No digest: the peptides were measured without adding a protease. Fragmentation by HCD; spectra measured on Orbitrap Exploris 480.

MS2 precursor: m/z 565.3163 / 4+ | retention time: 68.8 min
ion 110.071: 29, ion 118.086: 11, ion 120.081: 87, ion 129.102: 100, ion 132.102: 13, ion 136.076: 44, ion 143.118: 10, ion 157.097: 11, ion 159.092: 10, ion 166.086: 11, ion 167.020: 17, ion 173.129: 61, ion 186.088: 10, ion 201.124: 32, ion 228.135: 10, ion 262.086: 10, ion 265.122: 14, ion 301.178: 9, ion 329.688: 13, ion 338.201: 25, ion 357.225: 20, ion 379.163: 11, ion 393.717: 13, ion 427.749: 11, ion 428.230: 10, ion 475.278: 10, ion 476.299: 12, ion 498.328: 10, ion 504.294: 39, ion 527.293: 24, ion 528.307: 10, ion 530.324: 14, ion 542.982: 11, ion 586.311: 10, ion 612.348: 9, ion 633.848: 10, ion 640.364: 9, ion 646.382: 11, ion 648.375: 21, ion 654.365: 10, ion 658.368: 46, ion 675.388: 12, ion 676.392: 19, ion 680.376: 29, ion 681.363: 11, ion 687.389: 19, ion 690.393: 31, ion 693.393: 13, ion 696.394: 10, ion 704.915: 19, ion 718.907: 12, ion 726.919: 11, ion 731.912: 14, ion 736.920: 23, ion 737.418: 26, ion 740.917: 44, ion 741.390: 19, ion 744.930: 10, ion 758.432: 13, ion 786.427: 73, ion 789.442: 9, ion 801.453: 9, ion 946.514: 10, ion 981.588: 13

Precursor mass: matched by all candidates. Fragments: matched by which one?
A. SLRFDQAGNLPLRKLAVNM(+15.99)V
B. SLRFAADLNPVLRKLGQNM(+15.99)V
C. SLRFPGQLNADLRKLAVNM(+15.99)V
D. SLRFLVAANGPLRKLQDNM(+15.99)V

Answer: C
Matched b and y ions per candidate: 7 for A, 6 for B, 14 for C and 6 for D.

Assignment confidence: 0.99
Peak assignments: 118.09: y1 | 120.08: immonium F | 173.13: a2 | 201.12: b2 | 265.12: y2 | 301.18: b5(2+) | 329.69: b6(2+) | 357.23: b3 | 379.16: y3 | 393.72: b7(2+) | 476.30: a4 | 504.29: b4 | 530.32: y9(2+) | 640.36: b6-H2O | 648.38: y12-CH4SO(2+) | 658.37: b6 | 680.38: y12(2+) | 704.92: y13-CH4SO(2+) | 736.92: y13(2+) | 737.42: y13(2+) 13C | 758.43: a7 | 786.43: b7